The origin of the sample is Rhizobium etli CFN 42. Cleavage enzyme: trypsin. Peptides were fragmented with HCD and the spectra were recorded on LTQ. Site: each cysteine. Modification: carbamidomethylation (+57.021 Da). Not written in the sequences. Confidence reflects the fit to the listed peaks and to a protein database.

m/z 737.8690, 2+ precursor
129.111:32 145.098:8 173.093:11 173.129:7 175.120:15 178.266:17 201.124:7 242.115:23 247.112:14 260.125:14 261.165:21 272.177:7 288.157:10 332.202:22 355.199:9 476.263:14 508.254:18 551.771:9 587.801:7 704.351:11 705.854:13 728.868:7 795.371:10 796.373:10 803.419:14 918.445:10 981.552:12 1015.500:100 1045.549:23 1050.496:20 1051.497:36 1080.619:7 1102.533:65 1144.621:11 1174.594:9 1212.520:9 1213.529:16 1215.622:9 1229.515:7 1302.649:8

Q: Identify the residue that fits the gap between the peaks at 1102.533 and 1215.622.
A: The residue mass of leucine or isoleucine (L/I) is 113.084, which matches the gap of 113.089.

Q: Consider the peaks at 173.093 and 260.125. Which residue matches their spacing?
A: The distance between the peaks is 87.032, which fits the residue mass of serine (S), 87.032.

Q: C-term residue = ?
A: Arginine [R].

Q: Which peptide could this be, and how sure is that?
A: TASISPDVNNPGFR, 0.99

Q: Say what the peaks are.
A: 1015.500: y9, 1102.533: y10, 242.115: b3-18, 508.254: y9(2+), 175.120: y1, 803.419: y7, 260.125: b3, 476.263: y4, 173.093: b2, 704.351: y6, 288.157: internal SIS, 918.445: y8, 551.771: y10(2+), 355.199: b4-18, 1215.622: y11, 145.098: a2, 1302.649: y12, 201.124: internal SI, 728.868: p-18(2+), 173.129: internal SI-28

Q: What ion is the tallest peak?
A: m/z 1015.500 corresponds to y9, i.e. the last 9 residues (PDVNNPGFR), charge 1+.

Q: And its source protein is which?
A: Methionine synthase (metH, Q2K667), residues 166 to 179.

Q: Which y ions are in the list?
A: y1, y4, y6, y7, y8, y9, y10, y11 and y12.

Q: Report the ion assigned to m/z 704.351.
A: Assignment for m/z 704.351: y6, i.e. the last 6 residues (NNPGFR), charge 1+.